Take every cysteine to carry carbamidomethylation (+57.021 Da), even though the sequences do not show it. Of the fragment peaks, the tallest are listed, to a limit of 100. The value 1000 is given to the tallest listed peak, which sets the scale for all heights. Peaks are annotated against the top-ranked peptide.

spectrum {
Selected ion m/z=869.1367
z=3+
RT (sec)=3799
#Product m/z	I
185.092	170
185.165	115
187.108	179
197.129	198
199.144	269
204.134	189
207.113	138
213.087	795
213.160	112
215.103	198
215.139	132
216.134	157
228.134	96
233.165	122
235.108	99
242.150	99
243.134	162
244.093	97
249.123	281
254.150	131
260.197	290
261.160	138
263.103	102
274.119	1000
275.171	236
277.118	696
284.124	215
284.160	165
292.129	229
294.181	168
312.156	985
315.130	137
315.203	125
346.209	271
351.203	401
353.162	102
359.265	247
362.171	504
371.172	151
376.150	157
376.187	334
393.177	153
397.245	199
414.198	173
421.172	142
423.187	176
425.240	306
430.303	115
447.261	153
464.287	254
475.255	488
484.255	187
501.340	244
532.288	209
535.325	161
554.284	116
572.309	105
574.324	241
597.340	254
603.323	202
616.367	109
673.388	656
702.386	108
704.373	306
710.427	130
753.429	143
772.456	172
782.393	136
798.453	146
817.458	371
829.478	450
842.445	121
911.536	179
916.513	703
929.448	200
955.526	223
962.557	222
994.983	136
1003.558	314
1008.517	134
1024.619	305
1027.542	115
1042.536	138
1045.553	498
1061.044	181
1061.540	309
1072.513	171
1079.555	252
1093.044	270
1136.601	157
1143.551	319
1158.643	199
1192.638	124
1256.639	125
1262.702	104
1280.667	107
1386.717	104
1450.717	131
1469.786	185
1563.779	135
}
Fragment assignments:
  187.108 a2
  215.103 b2
  242.150 int. AAV
  244.093 int. GDA
  260.197 y2
  312.156 int. PDV
  315.130 int. GDAA
  359.265 y3
  362.171 b3
  376.150 int. YPD
  376.187 int. DFL
  425.240 int. PDVI
  430.303 y4
  447.261 a4
  475.255 b4
  501.340 y5
  554.284 int. PDVIE
  574.324 b5
  616.367 y6
  673.388 y7
  702.386 b6
  772.456 y8
  829.478 y9
  842.445 b8-H2O
  916.513 y10
  955.526 b9-H2O
  1027.542 y11-H2O
  1045.553 y11
  1136.601 b10
  1158.643 y12
  1469.786 y15
Putative IDs:
- VDFLVQGTIYPDVIESGVGDAAVIK (0.99)
Modifications: none; Molecular formula: C119H189N27O38; Monoisotopic mass: 2604.3687 Da; Explained intensity: 37%; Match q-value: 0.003; From protein: GMP synthase [glutamine-hydrolyzing] (guaA, A3DCD4); Neutral mass: 2604.388 Da

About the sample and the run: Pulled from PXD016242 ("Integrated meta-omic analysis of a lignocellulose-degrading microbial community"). The sample: organism: SEM1b microbial consortium (Ruminiclostridium thermocellum, Coprothermobacter proteolyticus, Methanothermobacter thermautotrophicus and others); material: cells from culture; medium: spruce cellulose medium; time: 23 h. Cleaved with trypsin. The peptide ions were fragmented by HCD; the mass spectrometer was Q Exactive.